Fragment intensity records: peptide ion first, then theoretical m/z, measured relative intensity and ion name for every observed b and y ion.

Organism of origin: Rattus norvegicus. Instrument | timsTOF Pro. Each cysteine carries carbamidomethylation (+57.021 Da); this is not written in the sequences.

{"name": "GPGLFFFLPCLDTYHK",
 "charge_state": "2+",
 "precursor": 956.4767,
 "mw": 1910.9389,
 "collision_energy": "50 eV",
 "mass_to_charge": [212.103, 284.172, 472.255, 548.283, 619.324, 766.392, 776.394, 879.476, 936.424, 1033.477, 1146.561, 1440.698],
 "h": [1.00, 0.38, 0.40, 0.56, 0.53, 0.43, 0.32, 0.45, 0.48, 0.91, 0.39, 0.19],
 "ann": ["b3", "y2", "b5", "y4", "b6", "b7", "y6", "b8", "y7", "y8", "y9", "y11"]}

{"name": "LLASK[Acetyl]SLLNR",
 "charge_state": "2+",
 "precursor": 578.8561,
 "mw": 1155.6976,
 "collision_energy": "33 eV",
 "mass_to_charge": [227.175, 289.162, 298.213, 385.245, 402.246, 515.330, 602.362, 642.382, 755.466, 772.468, 859.500, 930.537, 1043.621],
 "h": [0.30, 0.27, 0.34, 0.17, 0.17, 0.38, 1.00, 0.21, 0.17, 0.23, 0.23, 0.67, 0.14],
 "ann": ["b2", "y2", "b3", "b4", "y3", "y4", "y5", "b6", "b7", "y6", "y7", "y8", "y9"]}

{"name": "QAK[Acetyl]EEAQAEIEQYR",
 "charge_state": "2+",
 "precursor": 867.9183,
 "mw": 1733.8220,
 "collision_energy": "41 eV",
 "mass_to_charge": [338.182, 370.208, 466.241, 499.251, 595.283, 628.294, 699.331, 708.367, 827.389, 837.410, 898.427, 908.447, 1027.469, 1036.506, 1107.543, 1140.553, 1236.585, 1269.596, 1365.628, 1397.654, 1535.734],
 "h": [0.61, 0.39, 0.61, 0.30, 0.69, 0.42, 0.35, 0.44, 1.00, 0.33, 0.66, 0.54, 0.18, 0.44, 0.29, 0.10, 0.23, 0.11, 0.09, 0.21, 0.17],
 "ann": ["y2", "b3", "y3", "b4", "y4", "b5", "b6", "y5", "b7", "y6", "b8", "y7", "b9", "y8", "y9", "b10", "y10", "b11", "y11", "b12", "y12"]}

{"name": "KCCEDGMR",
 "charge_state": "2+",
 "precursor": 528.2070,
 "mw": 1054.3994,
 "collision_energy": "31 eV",
 "mass_to_charge": [289.133, 306.159, 363.181, 449.164, 478.208, 578.206, 607.250, 693.233, 750.255, 767.281, 881.295, 927.312],
 "h": [0.19, 0.06, 0.37, 0.03, 0.07, 0.06, 0.31, 0.06, 0.09, 1.00, 0.05, 0.86],
 "ann": ["b2", "y2", "y3", "b3", "y4", "b4", "y5", "b5", "b6", "y6", "b7", "y7"]}

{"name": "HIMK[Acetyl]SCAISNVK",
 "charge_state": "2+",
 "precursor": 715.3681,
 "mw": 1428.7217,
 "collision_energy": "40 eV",
 "mass_to_charge": [251.150, 360.224, 382.191, 447.256, 552.296, 560.340, 631.377, 639.328, 791.408, 799.359, 870.396, 878.440, 983.480, 1048.546, 1070.512, 1179.586, 1184.555, 1283.624, 1292.670],
 "h": [0.72, 0.44, 0.48, 0.74, 0.48, 0.46, 0.45, 0.33, 0.49, 0.31, 0.43, 0.48, 0.60, 0.52, 0.29, 1.00, 0.14, 0.29, 0.07],
 "ann": ["b2", "y3", "b3", "y4", "b4", "y5", "y6", "b5", "y7", "b6", "b7", "y8", "b8", "y9", "b9", "y10", "b10", "b11", "y11"]}

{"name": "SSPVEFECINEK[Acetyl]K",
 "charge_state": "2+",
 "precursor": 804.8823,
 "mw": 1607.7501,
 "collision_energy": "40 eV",
 "mass_to_charge": [272.124, 317.218, 371.193, 446.261, 500.235, 560.304, 647.304, 673.388, 776.346, 833.419, 962.461, 1049.461, 1109.530, 1238.572, 1337.641, 1434.693],
 "h": [0.34, 0.66, 0.33, 0.37, 0.66, 0.67, 0.46, 1.00, 0.26, 0.59, 0.36, 0.06, 0.48, 0.51, 0.25, 0.17],
 "ann": ["b3", "y2", "b4", "y3", "b5", "y4", "b6", "y5", "b7", "y6", "y7", "b9", "y8", "y9", "y10", "y11"]}

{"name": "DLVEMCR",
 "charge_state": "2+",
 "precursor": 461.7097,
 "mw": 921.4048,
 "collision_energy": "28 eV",
 "mass_to_charge": [229.118, 328.187, 335.150, 466.190, 588.270, 595.233, 694.301],
 "h": [0.32, 0.07, 0.23, 0.21, 0.20, 1.00, 0.89],
 "ann": ["b2", "b3", "y2", "y3", "b5", "y4", "y5"]}

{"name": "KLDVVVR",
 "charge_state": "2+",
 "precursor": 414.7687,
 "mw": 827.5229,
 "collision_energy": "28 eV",
 "mass_to_charge": [242.186, 373.256, 456.282, 472.324, 555.350, 587.351, 700.435],
 "h": [0.46, 0.36, 0.42, 0.46, 0.26, 1.00, 0.81],
 "ann": ["b2", "y3", "b4", "y4", "b5", "y5", "y6"]}

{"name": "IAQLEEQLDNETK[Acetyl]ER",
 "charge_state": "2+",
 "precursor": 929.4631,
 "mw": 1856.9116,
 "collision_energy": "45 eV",
 "mass_to_charge": [304.162, 313.187, 426.271, 474.267, 555.314, 575.315, 684.356, 704.357, 812.415, 818.400, 925.499, 933.427, 1040.526, 1046.511, 1154.569, 1174.570, 1283.611, 1303.612, 1432.655, 1545.739],
 "h": [0.28, 0.81, 0.45, 0.35, 0.56, 1.00, 0.35, 0.36, 0.52, 0.56, 0.36, 0.40, 0.32, 0.92, 0.26, 0.41, 0.14, 0.21, 0.24, 0.14],
 "ann": ["y2", "b3", "b4", "y3", "b5", "y4", "b6", "y5", "b7", "y6", "b8", "y7", "b9", "y8", "b10", "y9", "b11", "y10", "y11", "y12"]}

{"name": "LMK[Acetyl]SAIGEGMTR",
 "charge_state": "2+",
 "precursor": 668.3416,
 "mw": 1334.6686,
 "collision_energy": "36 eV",
 "mass_to_charge": [245.132, 276.167, 407.207, 415.237, 464.229, 502.269, 573.307, 593.271, 650.293, 686.391, 743.412, 763.377, 834.414, 872.455, 921.446, 1091.551, 1222.592],
 "h": [0.27, 0.27, 0.23, 0.30, 0.52, 0.26, 0.36, 0.37, 0.68, 0.26, 0.12, 0.54, 0.47, 0.25, 1.00, 0.41, 0.10],
 "ann": ["b2", "y2", "y3", "b3", "y4", "b4", "b5", "y5", "y6", "b6", "b7", "y7", "y8", "b8", "y9", "y10", "y11"]}

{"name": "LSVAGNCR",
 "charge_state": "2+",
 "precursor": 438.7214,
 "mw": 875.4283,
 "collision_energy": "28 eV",
 "mass_to_charge": [300.192, 335.150, 371.229, 428.250, 449.193, 506.214, 577.251, 676.320, 702.324, 763.352],
 "h": [0.04, 0.10, 0.05, 0.01, 0.06, 0.53, 1.00, 0.36, 0.03, 0.34],
 "ann": ["b3", "y2", "b4", "b5", "y3", "y4", "y5", "y6", "b7", "y7"]}

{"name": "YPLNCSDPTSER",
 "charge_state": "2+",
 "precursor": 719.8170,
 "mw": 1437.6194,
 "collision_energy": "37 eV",
 "mass_to_charge": [261.123, 391.194, 488.250, 589.294, 648.281, 704.321, 735.313, 791.353, 850.340, 947.393, 951.384, 1065.427, 1178.511],
 "h": [0.45, 1.00, 0.75, 0.68, 0.96, 0.54, 0.17, 0.64, 0.35, 0.68, 0.70, 0.28, 0.08],
 "ann": ["b2", "y3", "b4", "y5", "b5", "y6", "b6", "y7", "b7", "b8", "y8", "y9", "y10"]}

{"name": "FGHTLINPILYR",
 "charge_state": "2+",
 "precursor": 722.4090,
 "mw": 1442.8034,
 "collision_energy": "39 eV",
 "mass_to_charge": [338.182, 342.156, 443.204, 556.288, 661.403, 669.372, 775.446, 783.415, 888.530, 993.552, 1001.614, 1102.662],
 "h": [0.83, 0.63, 1.00, 0.55, 0.50, 0.61, 0.25, 0.50, 0.07, 0.36, 0.60, 0.80],
 "ann": ["y2", "b3", "b4", "b5", "y5", "b6", "y6", "b7", "y7", "b9", "y8", "y9"]}

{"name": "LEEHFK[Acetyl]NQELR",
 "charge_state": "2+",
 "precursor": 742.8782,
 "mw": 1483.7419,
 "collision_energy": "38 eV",
 "mass_to_charge": [243.134, 288.203, 372.177, 417.246, 509.235, 545.304, 656.304, 659.347, 826.409, 829.453, 940.452, 976.521, 1068.511, 1113.580, 1197.553, 1242.623, 1310.638],
 "h": [0.43, 0.46, 0.62, 0.30, 0.39, 0.40, 0.30, 0.62, 0.21, 1.00, 0.22, 0.56, 0.12, 0.13, 0.22, 0.05, 0.30],
 "ann": ["b2", "y2", "b3", "y3", "b4", "y4", "b5", "y5", "b6", "y6", "b7", "y7", "b8", "y8", "b9", "y9", "b10"]}